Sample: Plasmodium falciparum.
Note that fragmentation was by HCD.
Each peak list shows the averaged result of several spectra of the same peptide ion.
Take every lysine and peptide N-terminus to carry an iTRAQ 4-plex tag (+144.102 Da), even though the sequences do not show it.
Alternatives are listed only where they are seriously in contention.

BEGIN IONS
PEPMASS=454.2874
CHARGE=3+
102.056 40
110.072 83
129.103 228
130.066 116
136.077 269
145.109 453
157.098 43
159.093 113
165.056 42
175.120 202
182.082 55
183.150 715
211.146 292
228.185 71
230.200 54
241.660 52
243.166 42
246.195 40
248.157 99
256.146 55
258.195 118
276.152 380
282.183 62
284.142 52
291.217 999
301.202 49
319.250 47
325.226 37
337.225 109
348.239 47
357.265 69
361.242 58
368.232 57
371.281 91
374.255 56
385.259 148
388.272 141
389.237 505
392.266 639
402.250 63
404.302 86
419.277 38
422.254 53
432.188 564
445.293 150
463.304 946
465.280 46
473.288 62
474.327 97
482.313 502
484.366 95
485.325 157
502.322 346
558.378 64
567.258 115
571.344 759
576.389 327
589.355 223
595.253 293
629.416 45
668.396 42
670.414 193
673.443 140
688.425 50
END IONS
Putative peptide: MLISVPLATK
Confidence: very high, 99%
Molecular formula: C57[13C]6H113N13[15N]2O15S | Intensity explained: 63% | Residues whose order the peaks leave open: none
Labelled peaks:
- 291.217: y_1
- 392.266: y_2
- 463.304: y_3
- 576.389: y_4
- 673.443: y_5
- 337.225: y_5²⁺
- 276.152: b_1
- 389.237: b_2
- 502.322: b_3
- 589.355: b_4
- 688.425: b_5
- 374.255: y_2-H2O
- 445.293: y_3-H2O
- 558.378: y_4-H2O
- 571.344: b_4-H2O
- 670.414: b_5-H2O
- 248.157: a_1
- 361.242: a_2
- 474.327: a_3
- 183.150: int. PL-CO
- 211.146: int. PL
- 282.183: int. PLA
- 145.109: cleaved tag